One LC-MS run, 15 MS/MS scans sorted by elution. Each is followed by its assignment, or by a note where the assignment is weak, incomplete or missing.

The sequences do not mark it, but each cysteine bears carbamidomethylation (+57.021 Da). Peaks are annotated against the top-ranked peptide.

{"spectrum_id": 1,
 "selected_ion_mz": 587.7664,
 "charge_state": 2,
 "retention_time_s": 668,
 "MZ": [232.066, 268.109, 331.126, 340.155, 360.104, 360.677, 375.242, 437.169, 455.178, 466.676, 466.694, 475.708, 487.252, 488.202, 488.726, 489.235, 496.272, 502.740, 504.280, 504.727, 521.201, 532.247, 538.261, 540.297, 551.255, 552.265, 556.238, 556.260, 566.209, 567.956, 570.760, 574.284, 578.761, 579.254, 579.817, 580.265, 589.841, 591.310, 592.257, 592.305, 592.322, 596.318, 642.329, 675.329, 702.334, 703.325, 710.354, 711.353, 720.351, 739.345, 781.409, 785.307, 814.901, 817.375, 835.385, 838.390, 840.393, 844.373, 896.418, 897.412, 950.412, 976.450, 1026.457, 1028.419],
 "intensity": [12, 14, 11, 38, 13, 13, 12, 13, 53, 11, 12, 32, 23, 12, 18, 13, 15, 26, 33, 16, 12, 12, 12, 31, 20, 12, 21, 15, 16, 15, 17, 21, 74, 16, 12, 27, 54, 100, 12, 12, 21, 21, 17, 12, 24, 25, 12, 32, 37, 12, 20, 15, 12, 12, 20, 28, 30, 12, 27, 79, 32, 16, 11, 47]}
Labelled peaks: no ion series assigned
Interpretation: none found

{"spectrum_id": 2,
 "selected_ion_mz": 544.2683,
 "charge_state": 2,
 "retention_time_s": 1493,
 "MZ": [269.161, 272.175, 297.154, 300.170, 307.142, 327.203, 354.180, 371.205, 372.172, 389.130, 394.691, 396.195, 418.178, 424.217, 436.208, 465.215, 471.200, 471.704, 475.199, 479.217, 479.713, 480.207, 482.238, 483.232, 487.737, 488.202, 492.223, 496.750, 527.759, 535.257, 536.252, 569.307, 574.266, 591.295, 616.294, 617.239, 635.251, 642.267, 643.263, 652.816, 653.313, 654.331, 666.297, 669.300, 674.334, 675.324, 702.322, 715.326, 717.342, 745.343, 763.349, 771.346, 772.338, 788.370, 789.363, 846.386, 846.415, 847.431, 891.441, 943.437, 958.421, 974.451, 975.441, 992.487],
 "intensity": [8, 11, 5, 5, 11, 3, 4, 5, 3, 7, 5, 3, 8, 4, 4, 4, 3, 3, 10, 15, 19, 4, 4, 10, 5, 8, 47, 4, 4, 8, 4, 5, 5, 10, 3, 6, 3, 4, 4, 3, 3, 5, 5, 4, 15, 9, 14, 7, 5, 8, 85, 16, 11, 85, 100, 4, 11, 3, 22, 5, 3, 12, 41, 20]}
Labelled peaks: no ion series assigned
Interpretation: none found

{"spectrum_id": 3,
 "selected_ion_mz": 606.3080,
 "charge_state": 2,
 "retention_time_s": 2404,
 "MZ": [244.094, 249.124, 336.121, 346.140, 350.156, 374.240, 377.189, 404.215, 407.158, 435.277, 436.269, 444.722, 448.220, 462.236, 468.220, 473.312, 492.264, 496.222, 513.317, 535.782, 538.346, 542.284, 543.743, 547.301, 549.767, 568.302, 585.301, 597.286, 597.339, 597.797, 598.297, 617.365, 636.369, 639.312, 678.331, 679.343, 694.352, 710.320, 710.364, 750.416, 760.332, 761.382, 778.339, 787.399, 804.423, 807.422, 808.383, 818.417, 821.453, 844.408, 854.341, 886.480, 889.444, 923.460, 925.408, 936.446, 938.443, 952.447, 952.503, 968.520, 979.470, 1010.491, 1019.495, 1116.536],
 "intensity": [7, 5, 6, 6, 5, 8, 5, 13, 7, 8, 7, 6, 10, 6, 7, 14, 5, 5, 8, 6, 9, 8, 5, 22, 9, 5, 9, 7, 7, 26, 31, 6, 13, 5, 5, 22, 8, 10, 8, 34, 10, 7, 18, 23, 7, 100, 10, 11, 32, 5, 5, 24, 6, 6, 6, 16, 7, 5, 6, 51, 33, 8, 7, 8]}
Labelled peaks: 374.240: y3 +VQK, 473.312: y4 +V, 636.369: y5 +Y, 750.416: y6 +N, 821.453: y7 +A, 968.520: y8 +F, 244.094: b2 +DQ, 804.423: y7-NH3, 597.797: prec-NH3 2+, 448.220: int. ANYV, 496.222: int. FANY, 598.297: prec-NH3 2+ iso1
Interpretation: DQFANYVVQK (95%)
Mods: none
Formula: C55H82N14O17
Residues the ladder does not order: D1-Q2, V8-K10

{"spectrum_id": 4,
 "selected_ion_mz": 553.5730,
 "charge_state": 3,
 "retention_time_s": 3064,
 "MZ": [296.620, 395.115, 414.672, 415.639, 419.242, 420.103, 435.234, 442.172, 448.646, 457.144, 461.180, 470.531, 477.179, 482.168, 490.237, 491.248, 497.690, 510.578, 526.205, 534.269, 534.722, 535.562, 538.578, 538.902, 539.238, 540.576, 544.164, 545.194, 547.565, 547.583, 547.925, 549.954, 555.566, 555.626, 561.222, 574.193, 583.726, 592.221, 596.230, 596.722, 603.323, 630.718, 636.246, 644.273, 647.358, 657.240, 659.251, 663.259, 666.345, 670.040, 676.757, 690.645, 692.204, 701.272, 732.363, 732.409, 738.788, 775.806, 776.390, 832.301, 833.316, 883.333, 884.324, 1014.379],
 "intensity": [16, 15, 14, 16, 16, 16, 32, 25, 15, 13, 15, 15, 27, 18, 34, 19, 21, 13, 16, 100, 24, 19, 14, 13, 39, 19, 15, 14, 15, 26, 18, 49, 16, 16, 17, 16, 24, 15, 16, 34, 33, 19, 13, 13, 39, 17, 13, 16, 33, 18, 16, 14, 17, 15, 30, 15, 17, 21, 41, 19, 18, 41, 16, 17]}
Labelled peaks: no ion series assigned
Interpretation: no confident match

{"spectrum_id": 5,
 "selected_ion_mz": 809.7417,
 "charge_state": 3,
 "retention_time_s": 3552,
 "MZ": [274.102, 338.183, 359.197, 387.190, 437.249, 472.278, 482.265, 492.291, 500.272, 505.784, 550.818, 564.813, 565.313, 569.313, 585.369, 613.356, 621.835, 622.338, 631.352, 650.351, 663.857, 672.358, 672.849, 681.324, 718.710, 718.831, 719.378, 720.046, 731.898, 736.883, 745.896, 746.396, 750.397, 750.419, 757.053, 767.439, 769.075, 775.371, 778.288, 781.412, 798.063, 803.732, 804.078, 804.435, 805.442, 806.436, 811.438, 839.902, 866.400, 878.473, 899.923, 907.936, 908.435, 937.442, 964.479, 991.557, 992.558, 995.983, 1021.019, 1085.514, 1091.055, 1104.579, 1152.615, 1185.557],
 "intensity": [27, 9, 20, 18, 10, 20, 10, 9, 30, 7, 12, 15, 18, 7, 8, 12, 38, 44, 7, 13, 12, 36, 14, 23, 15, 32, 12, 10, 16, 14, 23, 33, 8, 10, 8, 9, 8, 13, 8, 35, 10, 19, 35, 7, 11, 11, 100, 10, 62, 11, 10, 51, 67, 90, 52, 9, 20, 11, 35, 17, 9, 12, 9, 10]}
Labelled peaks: no ion series assigned
Interpretation: not identified

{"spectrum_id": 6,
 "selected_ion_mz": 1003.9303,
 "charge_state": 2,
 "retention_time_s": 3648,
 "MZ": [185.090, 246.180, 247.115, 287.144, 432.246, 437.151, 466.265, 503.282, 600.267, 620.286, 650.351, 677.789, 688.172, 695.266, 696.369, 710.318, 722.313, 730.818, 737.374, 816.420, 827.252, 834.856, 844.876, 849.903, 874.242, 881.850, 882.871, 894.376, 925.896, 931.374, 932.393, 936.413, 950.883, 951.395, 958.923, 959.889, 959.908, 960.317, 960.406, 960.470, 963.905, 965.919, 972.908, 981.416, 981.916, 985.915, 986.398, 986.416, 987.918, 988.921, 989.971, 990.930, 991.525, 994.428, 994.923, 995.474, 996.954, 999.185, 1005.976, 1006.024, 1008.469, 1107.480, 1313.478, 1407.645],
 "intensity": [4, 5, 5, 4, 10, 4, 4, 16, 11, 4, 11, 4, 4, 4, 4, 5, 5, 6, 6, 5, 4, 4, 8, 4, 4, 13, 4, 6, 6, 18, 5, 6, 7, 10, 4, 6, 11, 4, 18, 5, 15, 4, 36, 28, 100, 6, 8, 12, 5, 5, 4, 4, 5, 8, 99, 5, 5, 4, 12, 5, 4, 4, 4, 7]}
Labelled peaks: no ion series assigned
Interpretation: not identified

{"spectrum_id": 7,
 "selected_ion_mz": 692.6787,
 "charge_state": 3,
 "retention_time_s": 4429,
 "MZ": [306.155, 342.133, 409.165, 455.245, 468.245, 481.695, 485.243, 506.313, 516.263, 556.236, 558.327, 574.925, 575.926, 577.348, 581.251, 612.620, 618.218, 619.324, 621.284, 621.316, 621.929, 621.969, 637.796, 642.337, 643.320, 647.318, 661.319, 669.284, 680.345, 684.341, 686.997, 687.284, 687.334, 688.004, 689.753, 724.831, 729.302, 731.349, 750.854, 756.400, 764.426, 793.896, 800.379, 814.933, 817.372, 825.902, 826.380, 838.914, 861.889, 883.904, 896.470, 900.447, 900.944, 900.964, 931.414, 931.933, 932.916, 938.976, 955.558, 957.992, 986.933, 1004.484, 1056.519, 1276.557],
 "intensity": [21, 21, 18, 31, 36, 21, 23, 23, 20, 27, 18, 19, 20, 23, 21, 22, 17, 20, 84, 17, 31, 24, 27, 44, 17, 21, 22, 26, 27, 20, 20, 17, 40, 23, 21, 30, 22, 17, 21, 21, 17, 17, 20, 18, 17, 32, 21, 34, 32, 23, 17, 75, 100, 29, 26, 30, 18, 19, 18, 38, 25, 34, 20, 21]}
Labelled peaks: no ion series assigned
Interpretation: unidentified

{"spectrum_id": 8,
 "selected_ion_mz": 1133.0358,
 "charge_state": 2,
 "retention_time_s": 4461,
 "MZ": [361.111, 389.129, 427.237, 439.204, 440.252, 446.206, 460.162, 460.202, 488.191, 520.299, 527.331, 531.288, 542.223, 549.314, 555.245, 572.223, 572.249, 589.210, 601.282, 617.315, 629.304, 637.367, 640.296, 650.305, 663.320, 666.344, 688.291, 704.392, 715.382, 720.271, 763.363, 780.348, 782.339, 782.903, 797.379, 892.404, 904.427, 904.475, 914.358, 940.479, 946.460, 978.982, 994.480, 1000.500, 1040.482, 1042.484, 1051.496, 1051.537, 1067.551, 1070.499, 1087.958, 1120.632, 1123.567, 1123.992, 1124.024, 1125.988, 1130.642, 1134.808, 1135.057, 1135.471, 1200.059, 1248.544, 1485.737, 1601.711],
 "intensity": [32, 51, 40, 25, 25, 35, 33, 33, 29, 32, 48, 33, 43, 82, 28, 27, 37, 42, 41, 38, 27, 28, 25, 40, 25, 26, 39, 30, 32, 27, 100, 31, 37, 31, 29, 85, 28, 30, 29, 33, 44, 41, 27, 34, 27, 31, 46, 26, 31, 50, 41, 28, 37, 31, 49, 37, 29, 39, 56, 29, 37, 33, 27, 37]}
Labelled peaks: 549.314: y4, 1042.484: y8, 389.129: b4, 763.363: b7 +VKF, 892.404: b8 +E, 1601.711: b14, 1124.024: prec-H2O 2+
Interpretation: ADSDVKFEPSFQYSDLFNR (65%)

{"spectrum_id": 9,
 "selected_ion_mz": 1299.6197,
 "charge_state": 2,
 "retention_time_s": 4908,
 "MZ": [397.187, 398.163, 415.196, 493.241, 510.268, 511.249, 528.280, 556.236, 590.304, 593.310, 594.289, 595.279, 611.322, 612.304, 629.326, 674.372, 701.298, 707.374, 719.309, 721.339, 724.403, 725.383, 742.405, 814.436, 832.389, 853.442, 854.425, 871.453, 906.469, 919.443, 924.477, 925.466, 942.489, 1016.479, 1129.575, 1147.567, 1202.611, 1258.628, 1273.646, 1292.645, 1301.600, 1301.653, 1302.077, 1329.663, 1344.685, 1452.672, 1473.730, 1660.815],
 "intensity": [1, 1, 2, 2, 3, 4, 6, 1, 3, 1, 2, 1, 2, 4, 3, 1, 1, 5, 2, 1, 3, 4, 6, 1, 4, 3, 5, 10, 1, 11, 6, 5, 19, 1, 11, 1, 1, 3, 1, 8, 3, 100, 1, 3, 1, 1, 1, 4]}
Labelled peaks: 590.304: y4, 721.339: y5 +M, 398.163: b4, 511.249: b5 +I, 612.304: b6 +T, 725.383: b7 +L, 854.425: b8 +E, 925.466: b9 +A, 493.241: b5-H2O, 594.289: b6-H2O, 595.279: b6-NH3, 707.374: b7-H2O
Interpretation: (-17.03)-QGQTITLEAPYAAEPLPNMTWQR (90%)
Mods: cyclisation to pyroglutamate on the N-terminus
Formula: C116H176N30O36S
Residues the ladder does not order: Q1-T4, P10-N18, T20-R23

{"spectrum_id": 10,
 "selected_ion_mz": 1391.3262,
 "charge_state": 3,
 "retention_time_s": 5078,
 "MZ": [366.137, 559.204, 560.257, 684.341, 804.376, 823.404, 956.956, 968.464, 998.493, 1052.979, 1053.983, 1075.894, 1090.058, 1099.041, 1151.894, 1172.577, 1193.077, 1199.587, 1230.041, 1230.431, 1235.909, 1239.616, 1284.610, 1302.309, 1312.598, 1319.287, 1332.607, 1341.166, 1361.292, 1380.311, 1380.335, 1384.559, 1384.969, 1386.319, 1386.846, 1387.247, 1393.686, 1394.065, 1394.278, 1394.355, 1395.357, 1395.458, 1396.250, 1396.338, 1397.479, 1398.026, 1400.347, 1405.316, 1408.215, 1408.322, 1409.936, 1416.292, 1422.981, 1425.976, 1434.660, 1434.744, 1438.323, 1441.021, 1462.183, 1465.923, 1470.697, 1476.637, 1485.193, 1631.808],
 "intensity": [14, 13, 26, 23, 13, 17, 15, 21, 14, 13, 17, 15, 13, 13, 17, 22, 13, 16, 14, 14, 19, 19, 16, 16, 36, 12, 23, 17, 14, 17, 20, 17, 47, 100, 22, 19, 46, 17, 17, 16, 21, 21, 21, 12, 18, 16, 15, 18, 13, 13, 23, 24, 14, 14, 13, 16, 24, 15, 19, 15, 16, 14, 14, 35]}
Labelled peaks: no ion series assigned
Interpretation: no confident match

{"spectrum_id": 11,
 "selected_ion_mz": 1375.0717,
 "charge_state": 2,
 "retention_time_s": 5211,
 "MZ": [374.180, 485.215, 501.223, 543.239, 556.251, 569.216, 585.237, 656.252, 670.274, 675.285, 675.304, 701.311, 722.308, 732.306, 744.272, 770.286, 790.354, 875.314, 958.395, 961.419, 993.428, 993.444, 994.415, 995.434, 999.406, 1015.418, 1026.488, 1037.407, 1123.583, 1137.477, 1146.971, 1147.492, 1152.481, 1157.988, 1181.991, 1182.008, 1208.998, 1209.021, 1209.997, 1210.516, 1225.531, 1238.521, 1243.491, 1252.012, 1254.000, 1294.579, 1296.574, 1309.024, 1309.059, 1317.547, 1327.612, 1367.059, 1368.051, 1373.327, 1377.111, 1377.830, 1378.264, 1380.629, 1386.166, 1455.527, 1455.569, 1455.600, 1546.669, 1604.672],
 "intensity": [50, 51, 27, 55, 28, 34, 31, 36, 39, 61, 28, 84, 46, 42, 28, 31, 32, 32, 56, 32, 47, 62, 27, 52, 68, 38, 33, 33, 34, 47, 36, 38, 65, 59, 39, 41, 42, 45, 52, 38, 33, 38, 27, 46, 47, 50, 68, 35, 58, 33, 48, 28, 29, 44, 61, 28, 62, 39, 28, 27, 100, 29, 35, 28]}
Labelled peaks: no ion series assigned
Interpretation: not identified

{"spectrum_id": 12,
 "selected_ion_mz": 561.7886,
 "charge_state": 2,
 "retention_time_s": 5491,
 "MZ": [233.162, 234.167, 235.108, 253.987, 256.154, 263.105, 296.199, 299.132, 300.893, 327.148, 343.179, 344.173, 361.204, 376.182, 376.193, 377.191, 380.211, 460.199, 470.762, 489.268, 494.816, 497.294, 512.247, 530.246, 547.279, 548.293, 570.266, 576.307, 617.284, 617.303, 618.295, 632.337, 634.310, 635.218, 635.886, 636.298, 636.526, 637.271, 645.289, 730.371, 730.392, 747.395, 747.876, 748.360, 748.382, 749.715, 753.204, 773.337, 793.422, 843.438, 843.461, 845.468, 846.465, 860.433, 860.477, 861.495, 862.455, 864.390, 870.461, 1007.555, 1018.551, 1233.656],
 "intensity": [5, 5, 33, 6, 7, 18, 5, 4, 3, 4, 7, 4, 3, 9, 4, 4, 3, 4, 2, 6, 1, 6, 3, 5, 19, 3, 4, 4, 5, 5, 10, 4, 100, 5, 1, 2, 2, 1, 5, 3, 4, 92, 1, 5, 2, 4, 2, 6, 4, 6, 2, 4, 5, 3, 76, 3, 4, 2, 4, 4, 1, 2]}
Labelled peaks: 361.204: y2 +WR, 547.279: y3 +W, 634.310: y4 +S, 747.395: y5 +L, 860.477: y6 +L, 1007.555: y7 +F, 263.105: b2 +DF, 376.182: b3 +L, 489.268: b4 +L, 576.307: b5 +S, 344.173: y2-NH3, 530.246: y3-NH3, 617.284: y4-NH3, 730.371: y5-NH3, 843.461: y6-NH3, 235.108: a2, 460.199: int. SWW
Interpretation: DFLLSWWR (95%)
Mods: none
Formula: C56H75N13O12
Residues the ladder does not order: W7-R8

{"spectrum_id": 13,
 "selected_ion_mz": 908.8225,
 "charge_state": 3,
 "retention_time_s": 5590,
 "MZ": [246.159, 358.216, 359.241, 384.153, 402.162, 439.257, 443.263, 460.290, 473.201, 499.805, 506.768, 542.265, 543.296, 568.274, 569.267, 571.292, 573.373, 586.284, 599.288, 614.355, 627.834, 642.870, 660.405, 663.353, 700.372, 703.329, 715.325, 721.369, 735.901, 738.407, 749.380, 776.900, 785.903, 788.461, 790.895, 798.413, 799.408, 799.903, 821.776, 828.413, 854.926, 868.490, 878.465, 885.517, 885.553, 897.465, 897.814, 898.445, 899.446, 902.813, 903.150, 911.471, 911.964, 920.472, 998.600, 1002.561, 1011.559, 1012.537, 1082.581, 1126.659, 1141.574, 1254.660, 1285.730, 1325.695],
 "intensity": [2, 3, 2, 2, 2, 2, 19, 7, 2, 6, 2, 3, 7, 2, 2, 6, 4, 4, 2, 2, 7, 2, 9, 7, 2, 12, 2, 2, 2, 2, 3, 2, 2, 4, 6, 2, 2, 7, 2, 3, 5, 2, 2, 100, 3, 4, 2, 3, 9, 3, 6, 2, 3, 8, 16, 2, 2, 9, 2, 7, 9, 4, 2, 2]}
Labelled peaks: no ion series assigned
Interpretation: none found

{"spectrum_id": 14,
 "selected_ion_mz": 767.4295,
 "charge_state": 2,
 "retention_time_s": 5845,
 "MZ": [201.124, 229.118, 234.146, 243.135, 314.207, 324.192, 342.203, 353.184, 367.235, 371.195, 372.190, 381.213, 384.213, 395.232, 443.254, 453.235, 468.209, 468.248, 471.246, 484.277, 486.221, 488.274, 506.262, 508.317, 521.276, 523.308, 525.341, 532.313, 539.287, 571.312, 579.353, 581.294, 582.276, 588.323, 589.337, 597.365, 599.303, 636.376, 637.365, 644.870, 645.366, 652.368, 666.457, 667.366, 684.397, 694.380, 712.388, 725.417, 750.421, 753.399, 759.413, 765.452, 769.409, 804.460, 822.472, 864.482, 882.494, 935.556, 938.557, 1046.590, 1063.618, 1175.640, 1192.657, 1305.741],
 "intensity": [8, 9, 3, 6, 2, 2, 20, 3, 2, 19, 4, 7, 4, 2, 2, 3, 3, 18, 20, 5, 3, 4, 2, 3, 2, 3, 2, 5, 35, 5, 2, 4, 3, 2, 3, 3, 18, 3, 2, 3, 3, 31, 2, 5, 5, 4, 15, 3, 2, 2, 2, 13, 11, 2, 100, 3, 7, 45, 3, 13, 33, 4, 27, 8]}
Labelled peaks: no ion series assigned
Interpretation: unidentified

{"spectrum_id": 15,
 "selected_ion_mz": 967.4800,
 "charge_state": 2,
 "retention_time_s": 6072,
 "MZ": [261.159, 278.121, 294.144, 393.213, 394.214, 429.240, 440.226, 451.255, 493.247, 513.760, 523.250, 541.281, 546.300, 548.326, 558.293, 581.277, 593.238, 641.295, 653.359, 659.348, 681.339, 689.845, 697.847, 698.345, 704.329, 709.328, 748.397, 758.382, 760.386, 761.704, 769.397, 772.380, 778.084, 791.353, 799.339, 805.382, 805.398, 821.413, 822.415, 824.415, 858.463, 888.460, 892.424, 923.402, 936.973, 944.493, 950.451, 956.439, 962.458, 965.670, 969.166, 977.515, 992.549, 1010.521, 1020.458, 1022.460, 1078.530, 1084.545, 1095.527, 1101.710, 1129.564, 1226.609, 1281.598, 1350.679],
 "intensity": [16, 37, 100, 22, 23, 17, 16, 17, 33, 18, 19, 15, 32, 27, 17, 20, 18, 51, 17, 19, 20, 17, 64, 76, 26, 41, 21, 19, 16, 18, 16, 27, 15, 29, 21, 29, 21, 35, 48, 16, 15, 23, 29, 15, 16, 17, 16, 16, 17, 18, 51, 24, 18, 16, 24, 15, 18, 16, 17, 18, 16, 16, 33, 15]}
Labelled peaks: no ion series assigned
Interpretation: not identified

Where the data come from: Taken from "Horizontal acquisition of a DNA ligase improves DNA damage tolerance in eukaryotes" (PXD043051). The sample material stems from Adineta vaga. Sample details: material: whole animal soluble protein extract. Digested with trypsin. The measurements were made on timsTOF Pro.